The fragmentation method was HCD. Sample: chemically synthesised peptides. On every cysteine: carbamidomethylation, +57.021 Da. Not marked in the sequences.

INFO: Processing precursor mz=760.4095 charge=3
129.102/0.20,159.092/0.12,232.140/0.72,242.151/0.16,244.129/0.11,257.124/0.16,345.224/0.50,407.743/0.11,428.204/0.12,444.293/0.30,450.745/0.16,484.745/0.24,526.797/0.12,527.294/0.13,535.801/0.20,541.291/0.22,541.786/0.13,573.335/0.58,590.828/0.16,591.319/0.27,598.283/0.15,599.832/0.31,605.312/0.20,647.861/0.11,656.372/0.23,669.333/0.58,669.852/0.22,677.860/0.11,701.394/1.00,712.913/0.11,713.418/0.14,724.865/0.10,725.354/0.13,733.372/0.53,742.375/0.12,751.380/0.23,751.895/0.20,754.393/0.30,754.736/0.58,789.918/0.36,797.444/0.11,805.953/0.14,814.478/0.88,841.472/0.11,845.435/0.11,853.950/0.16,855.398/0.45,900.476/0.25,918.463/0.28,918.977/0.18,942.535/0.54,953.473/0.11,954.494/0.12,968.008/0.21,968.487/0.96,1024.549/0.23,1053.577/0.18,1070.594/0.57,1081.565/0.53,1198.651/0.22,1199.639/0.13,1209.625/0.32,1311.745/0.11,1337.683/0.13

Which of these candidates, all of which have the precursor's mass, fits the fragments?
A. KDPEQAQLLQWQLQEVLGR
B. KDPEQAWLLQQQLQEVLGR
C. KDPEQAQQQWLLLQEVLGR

Answer: B
How many b and y ions match? 20 for A, 34 for B and 18 for C.

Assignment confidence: 99%
Fragment annotation:
y2+ +GR	232.140
y3+ +L	345.224
y4+ +V	444.293
y5+ +E	573.335
y6+ +Q	701.394
y7+ +L	814.478
y7++	407.743
y8+ +Q	942.535
y9+ +Q	1070.594
y9++	535.801
y10+ +Q	1198.651
y10++	599.832
y11+ +L	1311.745
y11++	656.372
y12++ +L	712.913
y13++ +W	805.953
y14++ +A	841.472
b2+ +KD	244.129
b5+ +PEQ	598.283
b7+ +AW	855.398
b7++	428.204
b8+ +L	968.487
b8++	484.745
b9+ +L	1081.565
b9++	541.291
b10+ +Q	1209.625
b10++	605.312
b11+ +Q	1337.683
b12++ +Q	733.372
b13++ +L	789.918
b14++ +Q	853.950
b15++ +E	918.463
b16++ +V	968.008
b17++ +L	1024.549
y7-NH3+	797.444
y9-NH3+	1053.577
y9-H2O++	526.797
y10-H2O++	590.828
y10-NH3++	591.319
y11-NH3++	647.861
b12-NH3++	724.865
b14-NH3++	845.435
p-NH3+++	754.736
int LQ	242.151
int QQ	257.124
immonium W	159.092
y9-H2O++ isotope	527.294
y12++ isotope	713.418